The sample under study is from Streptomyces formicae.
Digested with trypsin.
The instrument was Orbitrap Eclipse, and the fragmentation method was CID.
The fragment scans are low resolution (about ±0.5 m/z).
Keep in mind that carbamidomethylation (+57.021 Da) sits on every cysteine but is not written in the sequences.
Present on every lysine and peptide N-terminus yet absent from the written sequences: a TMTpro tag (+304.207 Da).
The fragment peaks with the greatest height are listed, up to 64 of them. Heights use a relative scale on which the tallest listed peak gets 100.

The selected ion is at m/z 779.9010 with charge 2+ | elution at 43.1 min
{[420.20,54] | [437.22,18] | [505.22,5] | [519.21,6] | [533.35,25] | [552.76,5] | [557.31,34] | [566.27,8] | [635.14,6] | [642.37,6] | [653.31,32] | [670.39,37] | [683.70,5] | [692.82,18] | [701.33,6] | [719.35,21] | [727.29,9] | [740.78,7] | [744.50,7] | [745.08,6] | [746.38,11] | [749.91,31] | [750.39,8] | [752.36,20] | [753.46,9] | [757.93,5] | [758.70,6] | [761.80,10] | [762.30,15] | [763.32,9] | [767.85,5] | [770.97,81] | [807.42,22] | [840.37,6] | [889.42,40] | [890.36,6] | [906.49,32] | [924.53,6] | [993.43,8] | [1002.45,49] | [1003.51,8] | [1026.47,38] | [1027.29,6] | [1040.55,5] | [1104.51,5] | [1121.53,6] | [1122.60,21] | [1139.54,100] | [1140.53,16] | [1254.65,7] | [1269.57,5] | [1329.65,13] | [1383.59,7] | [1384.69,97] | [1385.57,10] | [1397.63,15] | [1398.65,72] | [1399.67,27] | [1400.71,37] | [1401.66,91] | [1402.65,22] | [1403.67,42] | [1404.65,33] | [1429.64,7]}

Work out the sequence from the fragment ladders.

From precursor m/z 779.9010 and charge 2+, the neutral mass comes to 1557.787 Da.

The y series goes from the C-terminus, and its starting value is water plus a proton (19.018):
y? 437.22: +418.20 = a stretch of undetermined residues
y? 566.27: +129.05 = E
y? 653.31: +87.04 = S
y? 752.36: +99.05 = V
y? 889.42: +137.06 = H
y? 1026.47: +137.05 = H
y? 1139.54: +113.07 = L/I
How far from the last y ion to MH+? 419.25 = D with the terminal +304.21

b series, read from the N-terminus, beginning at a proton (1.007):
b1 420.20: +419.19 = D with the terminal +304.21
b2 533.35: +113.15 = L/I
b3 670.39: +137.04 = H
b4 807.42: +137.03 = H
b5 906.49: +99.07 = V
b6 993.43: +86.94 = S
b7 1122.60: +129.17 = E
b8 1269.57: +146.97 = F
b9 1384.69: +115.12 = D
From: last b ion; to: whole peptide (MH+ - H2O); difference: 156.09 = R

The peptide that matches is DIHHVSEFDR, with a calculated mass of 1557.786 Da. The steps do not tell L from I, so the letters chosen there are not shown by the ladders.

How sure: confident
Peak identities: b1 420.20, y3 437.22, b2 533.35, y4 566.27, a3 642.37, y5 653.31, b3 670.39, b9++ 692.82, y6 752.36, y6 M+1 753.46, prec-H2O++ 770.97, b4 807.42, y7 889.42, y7 M+1 890.36, b5 906.49, b6 993.43, y8 1026.47, y8 M+1 1027.29, b7-H2O 1104.51, y9-H2O 1121.53, b7 1122.60, y9 1139.54, y9 M+1 1140.53, b8 1269.57, b9 1384.69, b9 M+1 1385.57